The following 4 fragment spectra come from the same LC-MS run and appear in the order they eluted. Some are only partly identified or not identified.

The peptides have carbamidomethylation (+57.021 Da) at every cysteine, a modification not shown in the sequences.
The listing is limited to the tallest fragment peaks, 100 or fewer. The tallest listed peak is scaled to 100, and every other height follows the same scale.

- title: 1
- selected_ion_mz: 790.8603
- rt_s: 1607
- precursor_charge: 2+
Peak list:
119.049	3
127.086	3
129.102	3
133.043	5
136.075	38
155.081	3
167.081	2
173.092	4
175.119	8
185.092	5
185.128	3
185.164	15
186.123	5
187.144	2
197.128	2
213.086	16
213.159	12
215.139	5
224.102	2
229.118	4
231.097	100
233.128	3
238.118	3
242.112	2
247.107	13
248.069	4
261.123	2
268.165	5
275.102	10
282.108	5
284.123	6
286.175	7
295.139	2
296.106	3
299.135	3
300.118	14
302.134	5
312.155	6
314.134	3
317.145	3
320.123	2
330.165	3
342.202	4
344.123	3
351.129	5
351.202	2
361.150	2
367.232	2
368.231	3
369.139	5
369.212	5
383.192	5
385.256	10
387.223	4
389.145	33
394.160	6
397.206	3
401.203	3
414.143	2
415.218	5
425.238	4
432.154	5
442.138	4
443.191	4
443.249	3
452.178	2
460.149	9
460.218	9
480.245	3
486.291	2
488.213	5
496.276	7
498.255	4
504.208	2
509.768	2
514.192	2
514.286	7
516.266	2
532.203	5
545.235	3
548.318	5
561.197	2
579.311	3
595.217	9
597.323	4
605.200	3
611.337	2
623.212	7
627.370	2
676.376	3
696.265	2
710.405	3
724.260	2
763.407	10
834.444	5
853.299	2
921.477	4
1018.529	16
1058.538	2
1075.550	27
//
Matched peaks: y2 = 231.097, y3 = 394.160, y7 = 853.299, b2 = 213.159, b3 = 342.202, b4 = 443.249, b5 = 514.286, b6 = 627.370, y2-H2O = 213.086, y5-H2O = 623.212, b4-H2O = 425.238, b5-H2O = 496.276, b7-H2O = 710.405, a2 = 185.164, a5 = 486.291, int. TAL-H2O = 268.165, int. PDS-H2O = 282.108, int. ETA-H2O = 284.123, int. TAL = 286.175, int. PDS = 300.118, int. ETA = 302.134, int. VET-H2O = 312.155, int. TPD = 314.134, int. VET = 330.165, int. TALT = 387.223, int. VETA = 401.203, int. ETAL = 415.218, int. PDSC = 460.149, imm(C(cam)) = 133.043, imm(Y) = 136.075
First choice: IVETALTPDSCYPD
Estimated confidence: near certain
Modifications: only the fixed ones
Calculated monoisotopic mass: 1579.7076 Da
Error: -1.0 ppm
Order taken from the database: I1-V2, P8-C11, P13-D14

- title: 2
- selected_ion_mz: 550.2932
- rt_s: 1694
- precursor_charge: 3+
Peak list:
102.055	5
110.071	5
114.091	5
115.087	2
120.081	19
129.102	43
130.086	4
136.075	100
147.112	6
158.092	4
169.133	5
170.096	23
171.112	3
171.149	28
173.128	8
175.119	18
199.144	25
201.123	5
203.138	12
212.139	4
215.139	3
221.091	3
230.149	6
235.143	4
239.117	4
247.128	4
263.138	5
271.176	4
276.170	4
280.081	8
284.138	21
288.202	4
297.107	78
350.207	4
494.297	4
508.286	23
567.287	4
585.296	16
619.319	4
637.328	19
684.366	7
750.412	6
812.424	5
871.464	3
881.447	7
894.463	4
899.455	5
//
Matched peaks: y1 = 175.119, y2 = 288.202, y4 = 508.286, y5 = 637.328, y6 = 750.412, y8 = 894.463, b5 = 585.296, b6 = 684.366, b8 = 812.424, b9 = 899.455, y1-NH3 = 158.092, y2-NH3 = 271.176, y5-H2O = 619.319, b5-H2O = 567.287, b9-H2O = 881.447, a1 = 102.055, a9 = 871.464, int. VA = 171.112, int. SL-CO = 173.128, int. SL = 201.123, int. GY = 221.091, imm(Y) = 136.075
First choice: EARLDVAGSLEGYLR
Estimated confidence: near certain
Modifications: none
Calculated monoisotopic mass: 1647.8580 Da
Error: -0.2 ppm
Species: Equus caballus
Order taken from the database: E1-D5, G12-Y13

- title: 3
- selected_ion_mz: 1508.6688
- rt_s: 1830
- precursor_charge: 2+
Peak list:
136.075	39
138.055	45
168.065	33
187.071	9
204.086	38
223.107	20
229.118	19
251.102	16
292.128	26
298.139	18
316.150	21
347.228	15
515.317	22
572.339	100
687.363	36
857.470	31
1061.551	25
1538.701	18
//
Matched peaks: y3 = 347.228, y5 = 515.317, y6 = 572.339, y7 = 687.363, y9 = 857.470, y11 = 1061.551, y15 = 1538.701, b2 = 229.118, b3 = 316.150, b3-H2O = 298.139, int. GE = 187.071, int. SY-CO = 223.107, int. SY = 251.102, int. YQ = 292.128, imm(Y) = 136.075
First choice: LDSYQYGEEVMYSCTEGFGIDGPASIK
Estimated confidence: very likely
Modifications: only the fixed ones
Calculated monoisotopic mass: 3015.3154 Da
Error: +2.5 ppm
Species: Equus caballus
Order taken from the database: L1-D2, Y4-Y12, S13-E16, G17-F18, G19-I20, P23-A24, S25-K27

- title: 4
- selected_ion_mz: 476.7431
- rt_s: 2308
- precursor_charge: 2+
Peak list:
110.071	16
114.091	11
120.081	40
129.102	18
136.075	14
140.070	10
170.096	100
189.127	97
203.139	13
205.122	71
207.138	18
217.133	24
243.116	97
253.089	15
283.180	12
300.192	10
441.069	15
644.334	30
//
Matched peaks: nothing assigned
First choice: no peptide assigned

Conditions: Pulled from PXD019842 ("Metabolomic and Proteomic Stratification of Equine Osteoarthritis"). Sampled organism(s): Equus caballus. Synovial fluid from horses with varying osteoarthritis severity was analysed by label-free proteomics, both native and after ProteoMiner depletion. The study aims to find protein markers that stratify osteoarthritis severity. Sample conditions: material: synovial fluid; extract: ProteoMiner depleted. The peptides come from proteins digested with trypsin. Analysis was carried out on Q Exactive.